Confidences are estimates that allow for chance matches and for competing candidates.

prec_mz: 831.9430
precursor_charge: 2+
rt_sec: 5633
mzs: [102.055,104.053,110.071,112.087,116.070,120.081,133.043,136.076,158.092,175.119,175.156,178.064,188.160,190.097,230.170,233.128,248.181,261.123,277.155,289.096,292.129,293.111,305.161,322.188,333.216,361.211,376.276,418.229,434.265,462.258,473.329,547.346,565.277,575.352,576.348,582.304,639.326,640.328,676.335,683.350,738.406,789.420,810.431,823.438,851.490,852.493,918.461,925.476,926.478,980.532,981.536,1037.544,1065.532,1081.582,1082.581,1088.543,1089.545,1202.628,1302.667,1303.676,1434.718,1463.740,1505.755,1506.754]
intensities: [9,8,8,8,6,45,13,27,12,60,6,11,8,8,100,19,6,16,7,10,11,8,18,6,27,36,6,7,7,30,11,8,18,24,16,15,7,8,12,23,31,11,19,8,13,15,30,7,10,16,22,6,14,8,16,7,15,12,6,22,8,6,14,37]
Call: (tmt)-MTLYLETPYFR (confident, 99%)
Mods: a TMT 6/10/11-plex tag on the N-terminus
Theoretical neutral mass: 1661.8690 Da
Error: +1.5 ppm
Cleavages seen: 9 of 10
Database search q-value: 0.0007
Cleavage: one end was not made by the enzyme
Residues the ladder does not order: P8-Y9
Peak labels:
  175.119 y1+
  322.188 y2+
  582.304 y4+
  683.350 y5+
  925.476 y7+
  1088.543 y8+
  1302.667 y10+
  361.211 b1+
  462.258 b2+
  738.406 b4+
  851.490 b5+
  980.532 b6+
  1081.582 b7+
  158.092 y1-NH3+
  305.161 y2-NH3+
  565.277 y4-NH3+
  333.216 a1+
  434.265 a2+
  547.346 a3+
  233.128 internal-PY-CO
  261.123 internal-PY
  277.155 internal-LY
  102.055 imm. E
  104.053 imm. M
  112.087 imm. R-NH3
  120.081 imm. F
  136.076 imm. Y
  230.170 intact tag

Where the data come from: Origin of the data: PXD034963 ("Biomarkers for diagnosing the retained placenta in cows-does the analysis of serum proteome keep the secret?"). The sample was sourced from Bos taurus. Sample details: material: serum; time: 12-24 h after calving; mixed groups: retained placenta and physiologic puerperium samples plus pooled internal standard. The sample was digested using trypsin. The data come from Q Exactive.